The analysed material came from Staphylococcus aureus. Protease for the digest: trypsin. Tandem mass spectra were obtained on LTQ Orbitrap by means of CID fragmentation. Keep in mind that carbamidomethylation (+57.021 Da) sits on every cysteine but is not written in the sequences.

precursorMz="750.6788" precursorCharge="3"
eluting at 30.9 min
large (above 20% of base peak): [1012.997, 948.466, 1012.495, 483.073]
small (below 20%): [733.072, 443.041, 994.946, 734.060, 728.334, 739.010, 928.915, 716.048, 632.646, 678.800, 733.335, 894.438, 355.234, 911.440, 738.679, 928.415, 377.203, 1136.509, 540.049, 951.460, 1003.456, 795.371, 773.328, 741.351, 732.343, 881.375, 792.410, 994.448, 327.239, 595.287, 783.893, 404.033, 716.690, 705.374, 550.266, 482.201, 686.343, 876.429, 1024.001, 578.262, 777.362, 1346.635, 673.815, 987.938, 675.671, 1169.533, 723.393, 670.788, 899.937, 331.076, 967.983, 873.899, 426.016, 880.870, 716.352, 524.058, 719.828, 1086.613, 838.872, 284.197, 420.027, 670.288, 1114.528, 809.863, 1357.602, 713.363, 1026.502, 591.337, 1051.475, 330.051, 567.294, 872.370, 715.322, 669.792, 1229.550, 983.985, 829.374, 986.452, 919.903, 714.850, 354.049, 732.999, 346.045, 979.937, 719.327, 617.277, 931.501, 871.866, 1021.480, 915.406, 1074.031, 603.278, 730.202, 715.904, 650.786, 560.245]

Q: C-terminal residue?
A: K (lysine).

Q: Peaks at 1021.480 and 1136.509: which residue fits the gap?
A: The residue mass of aspartate (D) is 115.027, which matches the gap of 115.029.

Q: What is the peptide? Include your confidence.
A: MIGTTAGYVGYDDNSNTLTEK
Probability: 99%

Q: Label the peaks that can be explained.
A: 377.203 is y3; 560.245 is y10-NH3^2; 591.337 is y5; 669.792 is y12-H2O^2; 670.288 is y12-NH3^2; 670.788 is y12-NH3^2 isotope; 678.800 is y12^2; 705.374 is y6; 719.327 is y13-H2O^2; 719.828 is y13-NH3^2; 728.334 is y13^2; 777.362 is b8-H2O; 792.410 is y7; 795.371 is b8; 809.863 is y14^2; 829.374 is y15-H2O^2; 873.899 is y16^2; 876.429 is b9-H2O; 894.438 is b9; 915.406 is y17-H2O^2; 951.460 is b10; 994.448 is y19-H2O^2; 994.946 is y19-NH3^2; 1003.456 is y19^2; 1021.480 is y9; 1051.475 is y20-NH3^2; 1114.528 is b11; 1136.509 is y10; 1229.550 is b12

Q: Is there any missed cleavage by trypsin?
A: No missed sites.

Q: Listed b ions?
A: b8, b9, b10, b11 and b12.